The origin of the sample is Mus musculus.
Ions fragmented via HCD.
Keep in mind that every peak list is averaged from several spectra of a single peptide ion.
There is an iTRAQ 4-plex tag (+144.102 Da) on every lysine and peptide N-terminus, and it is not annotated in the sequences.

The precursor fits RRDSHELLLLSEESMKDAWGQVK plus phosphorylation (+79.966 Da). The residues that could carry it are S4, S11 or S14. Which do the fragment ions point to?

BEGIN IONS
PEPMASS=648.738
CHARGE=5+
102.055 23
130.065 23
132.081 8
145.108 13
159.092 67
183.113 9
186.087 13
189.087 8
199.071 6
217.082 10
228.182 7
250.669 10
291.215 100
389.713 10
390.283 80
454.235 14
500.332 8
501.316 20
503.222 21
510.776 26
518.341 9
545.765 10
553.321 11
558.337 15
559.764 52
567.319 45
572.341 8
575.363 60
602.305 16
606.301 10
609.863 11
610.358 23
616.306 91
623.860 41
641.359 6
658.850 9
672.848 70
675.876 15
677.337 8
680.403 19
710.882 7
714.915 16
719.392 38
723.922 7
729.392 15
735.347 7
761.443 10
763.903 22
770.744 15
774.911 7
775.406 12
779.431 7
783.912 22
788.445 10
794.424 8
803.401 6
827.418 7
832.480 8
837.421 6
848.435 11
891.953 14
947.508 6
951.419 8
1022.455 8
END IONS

RRDS[Phospho]HELLLLSEESMKDAWGQVK, with S4 as the site. Agreement with b7^2 at 559.764, b8^2 at 616.306 and b9^2 at 672.848 is found for S4 but not for S11. S4 accounts for b7^2 at 559.764, b8^2 at 616.306 and b9^2 at 672.848, which S14 cannot do.

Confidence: 99%
Ions assigned: imm(E) at 102.055; whole tag at 145.108; imm(W) at 159.092; internal GQ at 186.087; internal SE-CO at 189.087; internal SE-H2O at 199.071; internal SE at 217.082; y1 at 291.215; b5-H3PO4^2 at 389.713; y2 at 390.283; b6-H3PO4^2 at 454.235; y3-H2O at 500.332; y3-NH3 at 501.316; b6^2 at 503.222; b7-H3PO4^2 at 510.776; y3 at 518.341; y4-NH3 at 558.337; b7^2 at 559.764; b8-H3PO4^2 at 567.319; b3 at 572.341; y4 at 575.363; internal SMKD at 606.301; y8^2 at 610.358; b8^2 at 616.306; b9-H3PO4^2 at 623.860; b4-H3PO4 at 641.359; b9^2 at 672.848; y9^2 at 675.876; b10-H3PO4^2 at 680.403; y10-NH3^2 at 710.882; y10^2 at 719.392; b11-H3PO4^2 at 723.922; b10^2 at 729.392; y5 at 761.443; b11-H2O^2 at 763.903; y11-H2O^2 at 774.911; y11-NH3^2 at 775.406; y11^2 at 783.912; b12-H3PO4^2 at 788.445; b17^3 at 803.401; y6 at 832.480; b12^2 at 837.421; y12^2 at 848.435; y13^2 at 891.953; y7 at 947.508